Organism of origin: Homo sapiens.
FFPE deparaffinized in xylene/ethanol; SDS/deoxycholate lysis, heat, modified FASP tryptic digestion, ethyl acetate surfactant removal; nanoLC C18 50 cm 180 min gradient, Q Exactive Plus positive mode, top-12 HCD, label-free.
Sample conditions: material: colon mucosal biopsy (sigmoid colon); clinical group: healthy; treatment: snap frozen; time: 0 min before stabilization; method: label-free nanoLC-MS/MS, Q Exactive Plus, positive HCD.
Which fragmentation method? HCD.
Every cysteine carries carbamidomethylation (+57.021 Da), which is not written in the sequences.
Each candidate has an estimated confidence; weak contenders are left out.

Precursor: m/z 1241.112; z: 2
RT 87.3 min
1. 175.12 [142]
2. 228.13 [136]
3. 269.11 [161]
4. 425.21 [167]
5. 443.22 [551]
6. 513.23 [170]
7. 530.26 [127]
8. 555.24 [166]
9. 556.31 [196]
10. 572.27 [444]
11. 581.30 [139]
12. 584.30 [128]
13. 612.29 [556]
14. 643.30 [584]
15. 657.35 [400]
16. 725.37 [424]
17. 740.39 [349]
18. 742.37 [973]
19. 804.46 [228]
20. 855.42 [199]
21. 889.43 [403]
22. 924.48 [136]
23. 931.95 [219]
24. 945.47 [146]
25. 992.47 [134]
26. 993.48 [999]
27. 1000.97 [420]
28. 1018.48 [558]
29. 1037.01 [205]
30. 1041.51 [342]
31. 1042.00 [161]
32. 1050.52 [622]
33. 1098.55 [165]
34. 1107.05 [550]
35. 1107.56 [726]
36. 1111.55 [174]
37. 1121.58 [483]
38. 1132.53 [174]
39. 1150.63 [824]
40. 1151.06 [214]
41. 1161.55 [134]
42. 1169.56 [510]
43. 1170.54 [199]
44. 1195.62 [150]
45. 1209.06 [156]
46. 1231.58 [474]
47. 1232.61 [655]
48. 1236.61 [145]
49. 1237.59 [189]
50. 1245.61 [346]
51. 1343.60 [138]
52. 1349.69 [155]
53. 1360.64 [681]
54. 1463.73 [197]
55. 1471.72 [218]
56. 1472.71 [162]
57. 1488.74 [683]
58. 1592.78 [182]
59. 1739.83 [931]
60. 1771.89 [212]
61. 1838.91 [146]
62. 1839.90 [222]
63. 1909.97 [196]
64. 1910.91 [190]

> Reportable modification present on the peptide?
No, none to report.

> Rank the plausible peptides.
ADKQEAVFENLDKPGETQVISY
How sure: near certain, 99%

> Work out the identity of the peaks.
y9 at 993.48, b7 at 742.37, y15 at 1739.83, b13 at 1488.74, b12 at 1360.64, prec-NH3++ at 1232.61, b19++ at 1050.52, b6 at 643.30, b9 at 1018.48, int(PGETQV) at 612.29, b4 at 443.22, b20++ at 1107.05, y10 at 1121.58, b5 at 572.27, b18++ at 1000.97, b8 at 889.43, b11 at 1245.61, b19-H2O++ at 1041.51, y16 isotope at 1839.90, b13-NH3 at 1471.72, y13 at 1463.73, y17 at 1909.97, y14 at 1592.78, b10 at 1132.53, int(PGETQ) at 513.23, b4-H2O at 425.21, b5-NH3 at 555.24, b20-NH3++ at 1098.55, b19-NH3++ at 1042.00, y2 at 269.11, y12 at 1349.69, y16 at 1838.91, y11 at 1236.61, b12-NH3 at 1343.60, int(NL) at 228.13, b18-NH3++ at 992.47

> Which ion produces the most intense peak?
For m/z 993.48, the assignment is y9: the last 9 residues (PGETQVISY), charge 1+.

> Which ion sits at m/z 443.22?
The peak at m/z 443.22 belongs to b4, i.e. the first 4 residues (ADKQ), charge 1+.

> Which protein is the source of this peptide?
Sulfide:quinone oxidoreductase, mitochondrial (SQOR, Q9Y6N5), residues 268 to 289.